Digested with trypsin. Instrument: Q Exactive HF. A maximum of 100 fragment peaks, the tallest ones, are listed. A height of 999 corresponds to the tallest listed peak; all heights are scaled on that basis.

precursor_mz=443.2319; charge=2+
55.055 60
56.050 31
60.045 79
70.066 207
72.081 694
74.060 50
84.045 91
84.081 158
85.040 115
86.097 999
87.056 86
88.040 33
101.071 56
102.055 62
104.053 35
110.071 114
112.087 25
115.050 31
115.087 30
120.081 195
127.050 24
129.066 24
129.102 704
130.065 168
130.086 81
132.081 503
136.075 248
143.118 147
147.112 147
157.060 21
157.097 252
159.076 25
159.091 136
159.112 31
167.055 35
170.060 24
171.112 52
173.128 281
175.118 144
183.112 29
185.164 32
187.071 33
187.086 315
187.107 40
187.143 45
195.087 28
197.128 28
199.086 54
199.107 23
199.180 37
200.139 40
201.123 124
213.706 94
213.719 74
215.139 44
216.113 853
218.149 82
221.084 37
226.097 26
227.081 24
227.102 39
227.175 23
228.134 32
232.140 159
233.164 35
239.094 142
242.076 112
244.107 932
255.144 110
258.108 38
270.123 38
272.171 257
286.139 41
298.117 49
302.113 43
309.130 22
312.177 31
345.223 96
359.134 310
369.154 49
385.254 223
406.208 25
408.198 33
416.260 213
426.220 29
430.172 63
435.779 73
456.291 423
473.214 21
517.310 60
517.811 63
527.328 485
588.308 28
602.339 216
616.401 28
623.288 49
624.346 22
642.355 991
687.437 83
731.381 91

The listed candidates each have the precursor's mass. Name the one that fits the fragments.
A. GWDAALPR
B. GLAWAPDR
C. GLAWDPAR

A, namely GWDAALPR. Totals of matched b and y ions: 9 for A, 2 for B and 2 for C.

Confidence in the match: secure
Interpreted peaks: 70.066 (imm. P), 86.097 (imm. L/I), 88.040 (imm. D), 112.087 (imm. R-NH3), 159.076 (internal DA-CO), 159.091 (imm. W), 175.118 (y1), 187.071 (internal DA), 216.113 (a2), 226.097 (b2-H2O), 244.107 (b2), 255.144 (y2-NH3), 258.108 (internal DAA), 272.171 (y2), 302.113 (internal WD), 359.134 (b3), 385.254 (y3), 406.208 (y7-NH3^2), 430.172 (b4), 456.291 (y4), 527.328 (y5), 624.346 (y6-H2O), 642.355 (y6)